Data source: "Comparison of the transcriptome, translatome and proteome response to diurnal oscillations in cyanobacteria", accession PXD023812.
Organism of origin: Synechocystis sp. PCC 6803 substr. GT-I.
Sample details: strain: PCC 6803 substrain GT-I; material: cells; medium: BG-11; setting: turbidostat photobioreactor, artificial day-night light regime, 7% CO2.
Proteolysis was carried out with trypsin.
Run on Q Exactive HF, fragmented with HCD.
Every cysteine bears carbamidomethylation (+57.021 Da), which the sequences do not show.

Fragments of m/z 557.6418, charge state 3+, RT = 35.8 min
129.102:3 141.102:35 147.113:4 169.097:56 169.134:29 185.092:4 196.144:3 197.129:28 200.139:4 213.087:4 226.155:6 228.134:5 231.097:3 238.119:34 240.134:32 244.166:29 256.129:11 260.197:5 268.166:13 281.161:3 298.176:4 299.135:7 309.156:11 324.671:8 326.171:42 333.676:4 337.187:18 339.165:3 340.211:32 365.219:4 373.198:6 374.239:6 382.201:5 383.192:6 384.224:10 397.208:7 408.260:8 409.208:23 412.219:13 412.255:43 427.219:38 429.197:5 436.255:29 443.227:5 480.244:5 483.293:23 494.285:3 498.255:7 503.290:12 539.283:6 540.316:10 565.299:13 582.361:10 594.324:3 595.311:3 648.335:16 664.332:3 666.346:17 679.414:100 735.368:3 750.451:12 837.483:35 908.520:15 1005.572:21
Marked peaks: 147.113 is y1 +K; 244.166 is y2 +P; 412.255 is y4 +PA; 483.293 is y5 +A; 582.361 is y6 +V; 679.414 is y7 +P; 340.211 is y7^2; 750.451 is y8 +A; 837.483 is y9 +S; 908.520 is y10 +A; 1005.572 is y11 +P; 503.290 is y11^2; 169.097 is b2 +[+26.0157]-AA; 240.134 is b3 +A; 337.187 is b4 +P; 436.255 is b5 +V; 565.299 is b6 +E; 666.346 is b7 +T; 129.102 is y1-H2O; 226.155 is y2-H2O; 298.176 is y3-NH3; 494.285 is y11-H2O^2; 648.335 is b7-H2O; 141.102 is a2; 408.260 is a5; 169.134 is internal-PV-CO; 197.129 is internal-PV; 213.087 is internal-ET-H2O; 231.097 is internal-ET; 238.119 is internal-PAS-H2O; 256.129 is internal-PAS; 268.166 is internal-APV; 326.171 is internal-PVE; 365.219 is internal-PVAP; 397.208 is internal-APVE; 427.219 is internal-PVET; 595.311 is internal-PVETPA
Best candidate: [+26.0157]-AAAPVETPASAPVAPAPK
ID confidence: probable, 90%
Precursor error: -0.2 ppm
Bond coverage: 15 of 17
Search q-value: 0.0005
Protein match: Sll1873 protein (sll1873, P74135)
Position in protein: 61-78
Organism: Synechocystis sp.
Neutral mass: 1669.904 Da